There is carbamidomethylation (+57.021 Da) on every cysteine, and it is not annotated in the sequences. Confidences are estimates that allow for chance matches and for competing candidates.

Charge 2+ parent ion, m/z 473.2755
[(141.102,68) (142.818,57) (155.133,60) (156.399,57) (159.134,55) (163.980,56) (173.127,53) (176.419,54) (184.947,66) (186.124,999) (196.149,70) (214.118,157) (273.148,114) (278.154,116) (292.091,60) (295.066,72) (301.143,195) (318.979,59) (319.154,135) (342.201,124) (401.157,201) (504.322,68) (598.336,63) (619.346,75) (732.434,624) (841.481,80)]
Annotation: 186.124 [a2], 214.118 [b2], 278.154 [y2], 342.201 [int LDI], 504.322 [y4], 619.346 [y5], 732.434 [y6]
Suggested sequence: NVLDILMK - 98%
PTMs: none; Precursor mass error: -0.0 ppm; Cleavages seen: 4 of 7; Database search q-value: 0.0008; Protein match: UPF3 domain-containing protein (smg-4, Q8WQF3); Measured neutral mass: 944.536 Da; Stretches of unproven order: N1-V2, M7-K8

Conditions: Derived from Caenorhabditis elegans. Sample conditions: material: whole worm lysate, RNA bait pulldown; time: gravid adult; medium: NGM plates with E. coli HB101. The proteins were cleaved with trypsin. Instrument for these spectra: Q Exactive. Peaks come from MaxQuant's processed lists, in which most multiply charged fragments are given as 1+.